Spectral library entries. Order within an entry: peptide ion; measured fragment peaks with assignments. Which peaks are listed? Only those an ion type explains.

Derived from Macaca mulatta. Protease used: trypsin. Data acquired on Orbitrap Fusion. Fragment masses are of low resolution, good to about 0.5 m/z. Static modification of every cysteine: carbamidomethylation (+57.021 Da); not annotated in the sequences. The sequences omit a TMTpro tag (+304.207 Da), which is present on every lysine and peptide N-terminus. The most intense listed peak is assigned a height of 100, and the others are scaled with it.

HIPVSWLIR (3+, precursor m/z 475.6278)
278.20 = 5% b_2(2+), 376.27 = 6% b_4(2+), 426.78 = 3% y_7-H2O(2+), 435.80 = 100% y_7(2+), 442.25 = 32% b_1,
443.19 = 5% b_1 iso1, 492.29 = 6% y_8(2+), 527.37 = 3% a_2, 555.36 = 85% b_2, 587.35 = 4% y_4,
588.39 = 2% y_4 iso1, 674.36 = 26% y_5, 675.31 = 9% y_5 iso1, 773.44 = 4% y_6, 774.44 = 2% y_6 iso1,
870.49 = 24% y_7, 871.48 = 14% y_7 iso1
Estimated confidence: secure

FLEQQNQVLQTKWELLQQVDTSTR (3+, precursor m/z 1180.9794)
464.20 = 90% y_4, 565.36 = 38% b_2, 579.18 = 29% y_5, 678.36 = 29% y_6, 694.36 = 40% b_3,
806.43 = 43% y_7, 917.42 = 39% y_8-NH3, 934.43 = 68% y_8, 950.48 = 28% b_5, 954.55 = 34% y_13(2+),
1033.52 = 57% b_12(2+), 1047.48 = 74% y_9, 1048.49 = 30% y_9 iso1, 1069.06 = 36% y_15(2+), 1126.58 = 43% b_13(2+),
1160.66 = 92% y_10, 1161.56 = 32% y_10 iso1, 1239.38 = 35% y_18(2+), 1247.69 = 68% b_15(2+), 1289.54 = 58% y_11,
1290.58 = 37% y_11 iso1, 1291.68 = 50% b_8, 1292.69 = 29% b_8 iso1, 1296.22 = 32% y_19(2+), 1304.21 = 63% b_16(2+),
1404.68 = 69% b_9, 1432.60 = 38% b_18(2+), 1475.68 = 72% y_12, 1476.69 = 47% y_12 iso1, 1482.32 = 34% b_19(2+),
1532.78 = 57% b_10, 1539.79 = 100% b_20(2+), 1545.77 = 63% y_23(2+)
Estimated confidence: secure

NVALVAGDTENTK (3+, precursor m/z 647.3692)
401.27 = 23% b_5(2+), 436.75 = 22% b_6(2+), 451.26 = 72% y_1, 452.26 = 16% y_1 iso1, 465.27 = 11% b_7(2+),
534.34 = 21% y_2-H2O, 552.36 = 28% y_2, 564.32 = 18% b_9-H2O(2+), 573.31 = 54% b_9(2+), 628.82 = 73% b_10-H2O(2+),
641.69 = 18% precursor-H2O(3+), 666.42 = 55% y_3, 667.37 = 21% y_3 iso1, 702.41 = 34% b_4, 703.35 = 17% b_4 iso1,
736.41 = 12% b_12-H2O(2+), 745.36 = 100% b_12(2+), 778.45 = 20% y_4-NH3, 795.49 = 18% y_4, 796.43 = 12% y_4 iso1,
801.49 = 45% b_5, 802.45 = 19% b_5 iso1, 872.53 = 25% b_6, 873.54 = 15% b_6 iso1, 1044.53 = 16% b_8,
1139.66 = 11% y_8
Estimated confidence: secure

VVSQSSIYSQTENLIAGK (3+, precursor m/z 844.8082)
404.24 = 8% b_1, 451.31 = 15% y_1, 503.30 = 12% b_2, 508.35 = 88% y_2, 579.39 = 93% y_3,
580.33 = 16% y_3 iso1, 682.89 = 5% y_10(2+), 692.48 = 37% y_4, 693.45 = 9% y_4 iso1, 718.40 = 5% b_4,
742.85 = 6% b_11(2+), 764.44 = 4% y_11(2+), 805.53 = 11% y_5, 919.52 = 7% y_6, 920.98 = 100% b_14(2+),
968.49 = 9% b_15-H2O(2+), 977.55 = 68% b_15(2+), 1004.00 = 8% b_16-H2O(2+), 1013.06 = 57% b_16(2+), 1041.67 = 11% b_17(2+),
1149.61 = 5% y_8, 1168.64 = 10% b_8, 1255.67 = 5% b_9, 1383.71 = 11% b_10
Estimated confidence: secure